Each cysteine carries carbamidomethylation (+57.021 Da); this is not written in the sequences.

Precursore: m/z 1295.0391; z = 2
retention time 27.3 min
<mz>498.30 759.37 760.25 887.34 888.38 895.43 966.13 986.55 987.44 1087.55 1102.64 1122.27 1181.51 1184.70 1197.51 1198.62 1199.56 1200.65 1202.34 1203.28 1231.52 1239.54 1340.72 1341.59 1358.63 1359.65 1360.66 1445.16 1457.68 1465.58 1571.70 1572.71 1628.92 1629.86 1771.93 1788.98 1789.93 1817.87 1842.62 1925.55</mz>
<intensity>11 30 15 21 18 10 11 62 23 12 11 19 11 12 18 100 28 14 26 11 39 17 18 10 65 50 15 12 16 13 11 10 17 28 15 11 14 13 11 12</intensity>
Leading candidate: ADVLNCGACGNVCPDVQTCHEGR
Certainty: 99%
Also possible: nothing close
Modifications: only the fixed ones
Molecular formula: C100H161N35O38S4
Error: +0.5 ppm
Intensity explained: 62%
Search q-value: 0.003
Peak labels:
498.30: y4
759.37: y6
760.25: y6 isotope
887.34: y7
986.55: y8
987.44: y8 isotope
1181.51: y10-NH3
1198.62: y10
1199.56: y10 isotope
1202.34: y21++
1231.52: b12
1358.63: y11
1359.65: y11 isotope
1457.68: y12
1571.70: y13
1572.71: y13 isotope
1628.92: y14

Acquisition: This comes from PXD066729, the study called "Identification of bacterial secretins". Recorded for this sample: organism: Microcoleus autumnalis (Phormidium autumnale); material: cell envelope. The proteins had been digested by trypsin. The mass spectrometer used was LTQ Orbitrap Elite, with CID as the fragmentation method. MS2 resolution: low (0.5 m/z tolerance).